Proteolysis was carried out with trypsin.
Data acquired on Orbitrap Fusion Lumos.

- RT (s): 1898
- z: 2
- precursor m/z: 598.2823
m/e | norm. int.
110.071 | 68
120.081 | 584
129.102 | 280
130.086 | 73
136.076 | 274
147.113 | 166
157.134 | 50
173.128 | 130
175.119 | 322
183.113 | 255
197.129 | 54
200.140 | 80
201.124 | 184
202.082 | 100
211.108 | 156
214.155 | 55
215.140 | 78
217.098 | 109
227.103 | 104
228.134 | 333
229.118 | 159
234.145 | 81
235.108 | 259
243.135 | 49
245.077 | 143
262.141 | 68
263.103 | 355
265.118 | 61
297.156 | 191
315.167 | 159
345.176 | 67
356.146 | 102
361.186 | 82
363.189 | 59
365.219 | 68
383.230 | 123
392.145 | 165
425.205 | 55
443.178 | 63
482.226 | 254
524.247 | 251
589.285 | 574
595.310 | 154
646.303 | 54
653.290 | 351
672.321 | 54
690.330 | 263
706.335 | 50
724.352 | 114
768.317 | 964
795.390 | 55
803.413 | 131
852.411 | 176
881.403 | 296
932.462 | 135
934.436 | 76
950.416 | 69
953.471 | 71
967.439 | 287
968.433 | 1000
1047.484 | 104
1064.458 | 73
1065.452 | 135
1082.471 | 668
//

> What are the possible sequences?
INSIDEYAN(deam)R
ID confidence: high

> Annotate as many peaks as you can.
136.076: immonium Y, 173.128: internal SI-CO, 175.119: y(1), 183.113: internal SI-H2O, 200.140: a(2), 201.124: internal SI, 202.082: internal NS, 211.108: b(2)-NH3, 228.134: b(2), 229.118: internal ID, 235.108: internal YA, 245.077: internal DE, 297.156: b(3)-H2O, 315.167: b(3), 361.186: y(3), 524.247: y(4), 589.285: parent-H2O^2, 653.290: y(5), 672.321: b(6), 768.317: y(6), 881.403: y(7), 950.416: y(8)-H2O, 968.433: y(8), 1064.458: y(9)-H2O, 1065.452: y(9)-NH3, 1082.471: y(9)